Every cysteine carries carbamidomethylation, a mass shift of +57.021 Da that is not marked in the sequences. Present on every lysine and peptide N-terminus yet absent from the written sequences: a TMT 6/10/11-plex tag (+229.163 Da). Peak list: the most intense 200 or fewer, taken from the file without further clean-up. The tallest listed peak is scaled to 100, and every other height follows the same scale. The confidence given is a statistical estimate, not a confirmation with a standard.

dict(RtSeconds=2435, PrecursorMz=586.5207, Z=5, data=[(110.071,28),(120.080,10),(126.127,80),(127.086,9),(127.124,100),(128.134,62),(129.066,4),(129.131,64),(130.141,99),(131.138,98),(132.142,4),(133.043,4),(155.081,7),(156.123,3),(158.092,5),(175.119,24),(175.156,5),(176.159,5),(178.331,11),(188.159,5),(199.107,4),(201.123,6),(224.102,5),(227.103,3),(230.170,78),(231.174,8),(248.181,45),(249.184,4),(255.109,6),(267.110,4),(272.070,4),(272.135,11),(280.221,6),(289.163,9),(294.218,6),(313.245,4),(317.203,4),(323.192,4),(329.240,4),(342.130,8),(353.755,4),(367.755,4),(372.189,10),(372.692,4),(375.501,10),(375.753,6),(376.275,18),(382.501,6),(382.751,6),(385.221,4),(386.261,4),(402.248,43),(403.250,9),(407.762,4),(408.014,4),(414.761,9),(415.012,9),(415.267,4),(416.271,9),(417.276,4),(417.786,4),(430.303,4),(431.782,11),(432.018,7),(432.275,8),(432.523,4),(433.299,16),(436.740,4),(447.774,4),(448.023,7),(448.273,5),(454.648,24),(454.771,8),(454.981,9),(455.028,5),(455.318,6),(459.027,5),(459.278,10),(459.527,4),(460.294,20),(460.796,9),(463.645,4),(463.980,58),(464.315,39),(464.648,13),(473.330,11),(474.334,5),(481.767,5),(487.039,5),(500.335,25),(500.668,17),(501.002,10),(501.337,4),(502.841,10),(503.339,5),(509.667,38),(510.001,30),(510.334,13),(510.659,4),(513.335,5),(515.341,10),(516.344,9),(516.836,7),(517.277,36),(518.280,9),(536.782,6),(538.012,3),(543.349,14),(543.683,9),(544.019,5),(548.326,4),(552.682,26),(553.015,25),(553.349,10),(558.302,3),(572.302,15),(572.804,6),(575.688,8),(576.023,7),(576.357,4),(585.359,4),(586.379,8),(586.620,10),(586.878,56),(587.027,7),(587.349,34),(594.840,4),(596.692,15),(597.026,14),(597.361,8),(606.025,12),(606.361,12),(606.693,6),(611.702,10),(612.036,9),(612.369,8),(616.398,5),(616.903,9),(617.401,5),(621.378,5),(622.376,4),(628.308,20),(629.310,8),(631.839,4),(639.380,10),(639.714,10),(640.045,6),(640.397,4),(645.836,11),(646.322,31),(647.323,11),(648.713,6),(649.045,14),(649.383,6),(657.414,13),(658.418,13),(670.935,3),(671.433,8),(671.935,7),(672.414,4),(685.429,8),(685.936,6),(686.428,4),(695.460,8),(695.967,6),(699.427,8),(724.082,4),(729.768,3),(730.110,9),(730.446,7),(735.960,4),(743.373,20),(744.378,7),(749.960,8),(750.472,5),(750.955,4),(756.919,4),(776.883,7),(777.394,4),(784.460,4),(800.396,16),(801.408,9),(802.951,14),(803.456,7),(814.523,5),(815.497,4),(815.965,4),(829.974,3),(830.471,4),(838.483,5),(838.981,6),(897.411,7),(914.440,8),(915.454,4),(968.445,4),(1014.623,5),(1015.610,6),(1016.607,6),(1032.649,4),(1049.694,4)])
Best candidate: KFQGIKHECQANGPEDLNR
Match probability: 99%
PTMs: only the fixed ones | Molecular formula: C118[13C]12H209N34[15N]3O37S | Precursor mass error: +0.9 ppm | Share of listed intensity explained: 55% | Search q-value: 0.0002 | Source protein: Destrin (DSTN, P60981) | Position in protein: 127-145 | Order not shown by the fragments: none
Explained peaks:
ion	m/z
y1	175.119
y2	289.163
y3	402.248
y4	517.277
y5	646.322
y6	743.373
y6²⁺	372.189
y7	800.396
y8	914.440
b1²⁺	294.218
b2²⁺	367.755
b3²⁺	431.782
b4²⁺	460.294
b5²⁺	516.836
b6²⁺	695.460
b6³⁺	463.980
b7³⁺	509.667
b8³⁺	552.682
b9³⁺	606.025
b10³⁺	648.713
y1-NH3	158.092
y2-NH3	272.135
y3-NH3	385.221
y5-H2O	628.308
y8-NH3	897.411
y9-NH3	968.445
internal-GP-CO	127.086
internal-GP	155.081
internal-PE-CO	199.107
internal-PE	227.103
internal-HE	267.110
internal-PED	342.130
immonium H	110.071
immonium F	120.080
immonium C(cam)	133.043
tag ion	230.170
tag reporter	126.127
tag reporter	127.124
tag reporter	128.134
tag reporter	129.131
tag reporter	130.141
tag reporter	131.138
tag reporter isotope	132.142
tag ion isotope	231.174
y6²⁺ isotope	372.692
y3 isotope	403.250
b4²⁺ isotope	460.796
b6³⁺ isotope	464.315
b6³⁺ 2nd isotope	464.648
b7³⁺ isotope	510.001
b7³⁺ 2nd isotope	510.334
y4 isotope	518.280
b8³⁺ isotope	553.015
b8³⁺ 2nd isotope	553.349
b9³⁺ isotope	606.361
b9³⁺ 2nd isotope	606.693
y5-H2O isotope	629.310
y5 isotope	647.323
b6²⁺ isotope	695.967
y6 isotope	744.378

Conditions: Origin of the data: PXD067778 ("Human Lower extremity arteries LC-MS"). Sample source (organism): Homo sapiens. Recorded for this sample: material: lower extremity artery. Protein digestion was performed with trypsin. Fragment spectra were generated by HCD and measured on TripleTOF 5600.